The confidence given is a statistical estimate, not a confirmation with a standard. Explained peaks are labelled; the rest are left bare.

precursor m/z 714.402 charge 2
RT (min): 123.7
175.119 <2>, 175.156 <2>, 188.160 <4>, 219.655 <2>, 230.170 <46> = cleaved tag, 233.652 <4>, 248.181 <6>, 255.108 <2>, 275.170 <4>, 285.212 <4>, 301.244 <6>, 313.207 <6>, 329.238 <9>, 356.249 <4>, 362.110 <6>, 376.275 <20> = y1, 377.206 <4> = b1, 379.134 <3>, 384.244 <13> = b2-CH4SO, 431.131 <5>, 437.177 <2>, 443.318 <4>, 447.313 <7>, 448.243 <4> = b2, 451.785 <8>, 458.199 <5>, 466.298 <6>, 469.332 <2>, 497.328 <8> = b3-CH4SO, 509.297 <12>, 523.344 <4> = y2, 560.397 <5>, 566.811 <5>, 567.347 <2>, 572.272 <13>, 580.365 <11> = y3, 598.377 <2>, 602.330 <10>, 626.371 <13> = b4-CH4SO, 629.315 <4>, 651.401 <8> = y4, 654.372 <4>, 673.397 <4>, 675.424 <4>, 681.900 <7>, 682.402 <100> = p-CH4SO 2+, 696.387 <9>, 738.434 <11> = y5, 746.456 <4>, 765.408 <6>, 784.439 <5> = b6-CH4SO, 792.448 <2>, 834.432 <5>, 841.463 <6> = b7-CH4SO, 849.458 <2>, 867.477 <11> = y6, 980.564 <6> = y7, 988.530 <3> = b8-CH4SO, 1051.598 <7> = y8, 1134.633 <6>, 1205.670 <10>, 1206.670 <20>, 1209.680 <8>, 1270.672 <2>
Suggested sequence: [TMT6plex]-M[Oxidation]AIESAGFK[TMT6plex], 0.99
Modified residues: a TMT 6/10/11-plex tag on the N-terminus, oxidation on M1 and a TMT 6/10/11-plex tag on K9
Chemical formula: C58[13C]8H108N12[15N]2O18S
Monoisotopic mass: 1426.7896 Da
Bonds covered: 8 of 8
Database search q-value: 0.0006
Source protein: Calpain-1 catalytic subunit (CAPN1, P07384)
Location: 642-650
Species: Homo sapiens
Precursor neutral mass: 1426.789 Da

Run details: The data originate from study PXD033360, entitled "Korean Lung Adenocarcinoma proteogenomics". Derived from Homo sapiens. Experimental condition: material: lung tissue; clinical group: never-smoker lung adenocarcinoma without EGFR or ALK alteration; extract: tryptic peptides, high-pH reversed-phase fraction, global proteome; fraction: 11. Proteins were proteolysed with trypsin. Instrument = Q Exactive; fragmentation = HCD.